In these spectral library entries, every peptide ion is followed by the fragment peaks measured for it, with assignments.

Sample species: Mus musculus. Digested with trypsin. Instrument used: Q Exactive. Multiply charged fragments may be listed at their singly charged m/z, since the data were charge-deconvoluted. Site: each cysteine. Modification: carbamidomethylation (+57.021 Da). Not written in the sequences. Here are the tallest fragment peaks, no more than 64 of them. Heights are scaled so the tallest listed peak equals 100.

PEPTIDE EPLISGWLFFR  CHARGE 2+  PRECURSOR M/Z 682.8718
912.475 : 100 [y7], 99.045 : 51, 199.181 : 44, 209.092 : 31 [b2-H2O], 825.439 : 26 [y6],
120.081 : 21 [Imm-F], 175.120 : 15 [y1], 181.098 : 14, 183.150 : 13 [int. PL-CO], 294.183 : 13,
159.092 : 12 [Imm-W], 331.142 : 11 [int. SGW], 1025.545 : 10 [y8], 199.109 : 9 [a2], 267.150 : 8,
211.144 : 7 [int. PL], 784.235 : 6, 322.184 : 6 [y2], 196.064 : 5, 709.997 : 5,
107.039 : 5, 278.462 : 5, 198.693 : 5
Confidence: firm

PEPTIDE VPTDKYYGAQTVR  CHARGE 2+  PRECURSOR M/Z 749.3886
301.130 : 100, 129.102 : 92, 301.186 : 86, 110.072 : 72, 776.385 : 64,
794.412 : 60 [y7], 957.481 : 58 [y8], 211.010 : 50, 210.026 : 47, 175.120 : 45 [y1],
663.298 : 45, 631.351 : 34 [y6], 169.134 : 27 [a2], 314.135 : 24 [int. PTD], 731.383 : 21,
244.130 : 20, 147.113 : 19, 166.061 : 17, 330.180 : 16, 120.081 : 16,
284.103 : 15, 784.281 : 14, 136.076 : 14 [Imm-Y], 1301.636 : 12 [y11], 273.135 : 12,
699.862 : 12 [y12^2], 1085.574 : 12 [y9], 171.113 : 11, 196.077 : 10, 201.123 : 10,
173.129 : 8, 1200.595 : 8 [y10], 1159.771 : 8, 197.129 : 8 [b2], 665.305 : 7,
1176.860 : 7, 442.229 : 7 [int. PTDK], 478.212 : 7, 414.216 : 7, 121.406 : 6,
103.703 : 6, 271.453 : 6, 104.309 : 6, 226.119 : 6, 247.147 : 6,
150.325 : 5
Confidence: firm